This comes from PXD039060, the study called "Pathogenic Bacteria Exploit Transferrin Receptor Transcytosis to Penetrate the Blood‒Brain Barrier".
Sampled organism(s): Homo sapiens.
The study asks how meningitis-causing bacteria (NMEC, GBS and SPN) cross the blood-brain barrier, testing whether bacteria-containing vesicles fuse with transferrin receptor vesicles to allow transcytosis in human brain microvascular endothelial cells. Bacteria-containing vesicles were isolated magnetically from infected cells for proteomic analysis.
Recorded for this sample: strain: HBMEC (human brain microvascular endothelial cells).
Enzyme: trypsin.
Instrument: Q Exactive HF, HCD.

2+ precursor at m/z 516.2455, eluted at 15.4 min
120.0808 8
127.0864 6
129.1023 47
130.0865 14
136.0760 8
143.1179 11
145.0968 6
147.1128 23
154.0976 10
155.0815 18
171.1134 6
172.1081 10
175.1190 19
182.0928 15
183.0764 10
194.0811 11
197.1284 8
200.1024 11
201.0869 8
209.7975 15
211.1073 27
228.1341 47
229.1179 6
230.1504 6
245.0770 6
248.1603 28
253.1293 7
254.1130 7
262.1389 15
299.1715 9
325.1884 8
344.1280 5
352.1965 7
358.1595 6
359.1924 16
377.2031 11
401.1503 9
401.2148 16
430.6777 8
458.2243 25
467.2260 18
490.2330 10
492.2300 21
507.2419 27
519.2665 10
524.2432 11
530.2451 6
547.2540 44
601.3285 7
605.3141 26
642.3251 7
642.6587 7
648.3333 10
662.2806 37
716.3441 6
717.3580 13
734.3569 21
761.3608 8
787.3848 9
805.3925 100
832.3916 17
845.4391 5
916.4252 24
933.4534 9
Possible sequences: {"QAAVDGPMDK": "very strong, 99%"}
Mods: none
Monoisotopic mass: 1030.4753 Da
Precursor mass error: +1.1 ppm
Matched intensity: 35%
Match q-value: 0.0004
Source protein: B-cell receptor-associated protein 31 (BCAP31, P51572)
Cleavage: one end was not made by the enzyme
Stretches of unproven order: Q1-A2, A3-V4, P7-M8
Interpreted peaks: 129.10 -> y1-H2O | 130.09 -> y1-NH3 | 147.11 -> y1 | 172.11 -> a2 | 182.09 -> b2-H2O | 183.08 -> b2-NH3 | 200.10 -> b2 | 253.13 -> b3-H2O | 254.11 -> b3-NH3 | 262.14 -> y2 | 344.13 -> PMD internal | 352.20 -> b4-H2O | 401.15 -> DGPM internal | 467.23 -> b5-H2O | 490.23 -> y4 | 507.24 -> parent-H2O 2+ | 524.24 -> b6-H2O | 547.25 -> y5 | 662.28 -> y6 | 832.39 -> y8